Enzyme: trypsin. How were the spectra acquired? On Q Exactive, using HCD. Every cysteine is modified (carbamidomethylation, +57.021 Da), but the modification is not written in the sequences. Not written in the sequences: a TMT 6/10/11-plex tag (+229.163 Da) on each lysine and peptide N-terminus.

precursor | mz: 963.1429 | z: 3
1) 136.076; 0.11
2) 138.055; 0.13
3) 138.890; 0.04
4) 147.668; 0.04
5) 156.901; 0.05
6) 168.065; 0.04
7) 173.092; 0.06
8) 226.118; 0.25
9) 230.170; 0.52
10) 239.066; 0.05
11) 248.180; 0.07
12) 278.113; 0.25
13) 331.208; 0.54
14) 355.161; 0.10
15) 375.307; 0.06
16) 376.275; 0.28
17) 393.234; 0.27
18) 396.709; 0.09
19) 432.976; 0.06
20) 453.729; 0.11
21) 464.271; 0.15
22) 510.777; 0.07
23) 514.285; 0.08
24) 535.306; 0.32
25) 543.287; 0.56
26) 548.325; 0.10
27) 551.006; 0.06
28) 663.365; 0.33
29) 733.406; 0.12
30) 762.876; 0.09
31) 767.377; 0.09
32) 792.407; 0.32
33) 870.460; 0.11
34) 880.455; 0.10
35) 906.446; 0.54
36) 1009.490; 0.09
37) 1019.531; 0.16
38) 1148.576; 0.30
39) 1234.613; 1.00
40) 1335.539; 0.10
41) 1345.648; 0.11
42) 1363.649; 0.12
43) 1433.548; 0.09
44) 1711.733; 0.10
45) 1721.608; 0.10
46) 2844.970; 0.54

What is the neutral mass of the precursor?
Neutral mass = 3 × (m/z − 1.00728) = 2886.407 Da.

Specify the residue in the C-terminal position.
It is arginine (R).

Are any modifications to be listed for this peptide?
No, nothing to report.

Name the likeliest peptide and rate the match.
#1 YAAQENLEYNVEPQEISHPDVGR	confident, 99%

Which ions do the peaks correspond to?
- imm. Y, 136.076
- int. PQ, 226.118
- intact tag, 230.170
- int. YN, 278.113
- y3, 331.208
- int. EPQ, 355.161
- b1, 393.234
- b2, 464.271
- b3, 535.306
- y5, 543.287
- b4, 663.365
- y7, 767.377
- b5, 792.407
- y8, 880.455
- b6, 906.446
- b7, 1019.531
- b8, 1148.576
- y11, 1234.613
- y12-H2O, 1345.648
- y12, 1363.649

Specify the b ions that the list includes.
b1, b2, b3, b4, b5, b6, b7 and b8.

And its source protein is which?
F-box only protein 21 (FBXO21, O94952), residues 562 to 584.

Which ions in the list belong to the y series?
y3, y5, y7, y8, y11 and y12.

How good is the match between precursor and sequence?
Error in ppm: +2.8 (calculated m/z 963.1402).